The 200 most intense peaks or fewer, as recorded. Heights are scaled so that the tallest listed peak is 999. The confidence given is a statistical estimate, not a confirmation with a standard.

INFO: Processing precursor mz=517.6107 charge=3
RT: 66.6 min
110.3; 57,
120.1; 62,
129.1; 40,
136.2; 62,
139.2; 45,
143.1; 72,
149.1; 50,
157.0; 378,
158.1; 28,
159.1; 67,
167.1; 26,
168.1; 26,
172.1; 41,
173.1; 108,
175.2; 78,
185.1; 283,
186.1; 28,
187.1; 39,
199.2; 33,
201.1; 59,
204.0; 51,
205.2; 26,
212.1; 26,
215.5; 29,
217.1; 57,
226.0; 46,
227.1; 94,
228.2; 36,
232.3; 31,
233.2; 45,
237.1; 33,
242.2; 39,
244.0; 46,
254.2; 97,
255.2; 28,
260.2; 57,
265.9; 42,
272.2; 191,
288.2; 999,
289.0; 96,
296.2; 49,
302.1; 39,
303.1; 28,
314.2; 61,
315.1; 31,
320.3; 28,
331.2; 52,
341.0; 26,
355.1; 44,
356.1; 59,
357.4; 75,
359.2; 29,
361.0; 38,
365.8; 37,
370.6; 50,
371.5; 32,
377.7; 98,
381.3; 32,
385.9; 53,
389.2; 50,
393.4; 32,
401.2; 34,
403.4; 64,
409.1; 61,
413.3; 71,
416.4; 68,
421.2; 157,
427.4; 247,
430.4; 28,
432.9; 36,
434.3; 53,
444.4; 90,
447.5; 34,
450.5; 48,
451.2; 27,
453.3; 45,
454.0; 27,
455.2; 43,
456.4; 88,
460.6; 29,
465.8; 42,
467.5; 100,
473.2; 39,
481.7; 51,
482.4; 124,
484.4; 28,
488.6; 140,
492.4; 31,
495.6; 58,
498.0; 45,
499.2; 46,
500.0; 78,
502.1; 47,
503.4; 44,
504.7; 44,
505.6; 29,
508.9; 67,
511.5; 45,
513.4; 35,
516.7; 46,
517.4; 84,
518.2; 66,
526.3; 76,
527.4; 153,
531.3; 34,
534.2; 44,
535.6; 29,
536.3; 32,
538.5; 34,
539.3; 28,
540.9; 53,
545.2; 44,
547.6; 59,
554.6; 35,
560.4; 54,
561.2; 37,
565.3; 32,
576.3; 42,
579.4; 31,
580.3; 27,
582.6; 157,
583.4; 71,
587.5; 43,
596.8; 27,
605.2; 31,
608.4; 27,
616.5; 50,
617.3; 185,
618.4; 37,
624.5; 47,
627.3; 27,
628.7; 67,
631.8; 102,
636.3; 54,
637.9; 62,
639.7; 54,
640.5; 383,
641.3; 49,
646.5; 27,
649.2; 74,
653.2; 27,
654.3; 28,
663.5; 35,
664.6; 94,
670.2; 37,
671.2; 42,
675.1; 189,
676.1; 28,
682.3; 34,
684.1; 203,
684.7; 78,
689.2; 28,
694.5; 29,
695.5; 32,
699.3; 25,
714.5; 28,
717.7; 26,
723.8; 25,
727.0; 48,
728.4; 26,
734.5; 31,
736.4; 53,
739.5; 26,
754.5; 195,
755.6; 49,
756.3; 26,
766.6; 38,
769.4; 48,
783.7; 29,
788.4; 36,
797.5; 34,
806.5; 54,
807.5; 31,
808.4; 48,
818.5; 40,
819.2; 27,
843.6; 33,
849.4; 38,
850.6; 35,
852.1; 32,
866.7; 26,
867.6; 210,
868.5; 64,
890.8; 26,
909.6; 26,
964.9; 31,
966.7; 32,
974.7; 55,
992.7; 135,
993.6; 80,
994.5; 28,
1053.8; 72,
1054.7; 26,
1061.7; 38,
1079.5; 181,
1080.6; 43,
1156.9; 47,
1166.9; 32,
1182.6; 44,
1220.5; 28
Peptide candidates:
  SPSPESVLHTLDLR (0.99)
Chemical formula: C67H111N19O23
Calculated mass: 1549.8100 Da
Explained intensity: 33%
Bond coverage: 10 of 13
Observed mass: 1549.810 Da
Order not fixed by the main ion series: S1-P2, P4-E5, T10-L11
Fragment assignments:
a2 or y1-H2O: 157.0
y1: 175.2
b2: 185.1
b3-H2O: 254.2
b3: 272.2
y2: 288.2
y6++: 377.7
y3: 403.4
y11+++: 427.4
y12+++: 456.4
y9++: 527.4
y5: 617.3
y5 isotope: 618.4
y11++: 640.5
y12-H2O++: 675.1
y12++: 684.1
y6: 754.5
y6 isotope: 755.6
b8: 797.5
y7: 867.6
y7 isotope: 868.5
y8: 966.7

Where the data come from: The biological material was derived from Methylorubrum extorquens PA1. The sample: strain: PA1; material: bacterial cells. enzyme=trypsin. The instrument was Orbitrap Fusion, and the fragmentation method was HCD. Fragment m/z values are accurate only to about 0.5.